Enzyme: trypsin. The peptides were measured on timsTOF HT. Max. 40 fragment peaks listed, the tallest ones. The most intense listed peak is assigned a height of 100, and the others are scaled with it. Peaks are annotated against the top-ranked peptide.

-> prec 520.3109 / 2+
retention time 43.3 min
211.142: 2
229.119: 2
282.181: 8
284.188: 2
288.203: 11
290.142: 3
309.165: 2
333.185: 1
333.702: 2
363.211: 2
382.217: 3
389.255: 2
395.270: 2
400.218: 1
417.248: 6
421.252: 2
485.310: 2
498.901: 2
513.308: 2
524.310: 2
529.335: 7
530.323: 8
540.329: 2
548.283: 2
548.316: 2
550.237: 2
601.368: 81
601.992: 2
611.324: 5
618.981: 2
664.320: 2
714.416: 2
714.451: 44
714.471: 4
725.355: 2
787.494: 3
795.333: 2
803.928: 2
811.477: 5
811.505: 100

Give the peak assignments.
811.505 -> y7, 601.368 -> y5, 714.451 -> y6, 288.203 -> y2, 282.181 -> int(PLA), 417.248 -> y3, 524.310 -> int(PLAIE), 211.142 -> int(PL), 229.119 -> b2, 513.308 -> y4-NH3, 400.218 -> y3-NH3

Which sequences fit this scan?
EVPLAIELR
P(correct): 0.99
Alternatives: none found

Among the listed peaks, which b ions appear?
b2.

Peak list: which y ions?
y2, y3, y5, y6 and y7.

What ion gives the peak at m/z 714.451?
At m/z 714.451: y6, corresponding to the last 6 residues (LAIELR), charge 1+.